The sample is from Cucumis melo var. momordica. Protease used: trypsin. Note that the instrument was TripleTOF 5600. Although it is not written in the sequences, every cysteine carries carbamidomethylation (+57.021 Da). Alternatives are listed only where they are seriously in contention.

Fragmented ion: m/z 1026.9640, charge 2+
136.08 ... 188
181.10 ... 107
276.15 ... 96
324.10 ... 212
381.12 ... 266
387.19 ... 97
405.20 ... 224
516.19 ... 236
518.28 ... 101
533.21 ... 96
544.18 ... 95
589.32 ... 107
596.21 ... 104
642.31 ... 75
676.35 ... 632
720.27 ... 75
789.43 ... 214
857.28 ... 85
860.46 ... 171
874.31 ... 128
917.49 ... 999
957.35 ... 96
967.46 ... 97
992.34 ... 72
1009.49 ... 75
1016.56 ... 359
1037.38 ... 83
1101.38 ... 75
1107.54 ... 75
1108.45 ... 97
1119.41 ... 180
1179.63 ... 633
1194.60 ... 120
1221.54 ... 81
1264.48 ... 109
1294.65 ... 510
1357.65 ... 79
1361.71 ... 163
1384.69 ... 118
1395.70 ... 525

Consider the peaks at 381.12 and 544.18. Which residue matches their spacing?
For a gap of 163.06, the match is tyrosine (Y), with residue mass 163.06.

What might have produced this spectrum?
YCGYNTDYVGAISAIEEK (almost certain)

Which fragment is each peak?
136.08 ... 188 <Imm-Y>
181.10 ... 107 <?>
276.15 ... 96 <y2>
324.10 ... 212 <b2>
381.12 ... 266 <b3>
387.19 ... 97 <y3-H2O>
405.20 ... 224 <y3>
516.19 ... 236 <a4>
518.28 ... 101 <y4>
533.21 ... 96 <?>
544.18 ... 95 <b4>
589.32 ... 107 <y5>
596.21 ... 104 <?>
642.31 ... 75 <?>
676.35 ... 632 <y6>
720.27 ... 75 <?>
789.43 ... 214 <y7>
857.28 ... 85 <b7-NH3>
860.46 ... 171 <y8>
874.31 ... 128 <b7>
917.49 ... 999 <y9>
957.35 ... 96 <?>
967.46 ... 97 <?>
992.34 ... 72 <?>
1009.49 ... 75 <?>
1016.56 ... 359 <y10>
1037.38 ... 83 <b8>
1101.38 ... 75 <?>
1107.54 ... 75 <?>
1108.45 ... 97 <?>
1119.41 ... 180 <b9-NH3>
1179.63 ... 633 <y11>
1194.60 ... 120 <?>
1221.54 ... 81 <?>
1264.48 ... 109 <b11>
1294.65 ... 510 <y12>
1357.65 ... 79 <?>
1361.71 ... 163 <?>
1384.69 ... 118 <?>
1395.70 ... 525 <y13>

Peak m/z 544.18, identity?
Ion: b4. m/z: 544.18. Corresponds to the first 4 residues (YCGY), charge 1+.

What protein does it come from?
shikimate dehydrogenase (NADP(+)) (E6C27_scaffold243G004420, A0A5A7TS71), residues 446 to 463; the same sequence is also encoded elsewhere (other genes: 1).

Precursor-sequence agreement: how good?
The error is -0.6 ppm, given a calculated m/z of 1026.9646.

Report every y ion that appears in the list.
y2, y3, y4, y5, y6, y7, y8, y9, y10, y11, y12 and y13.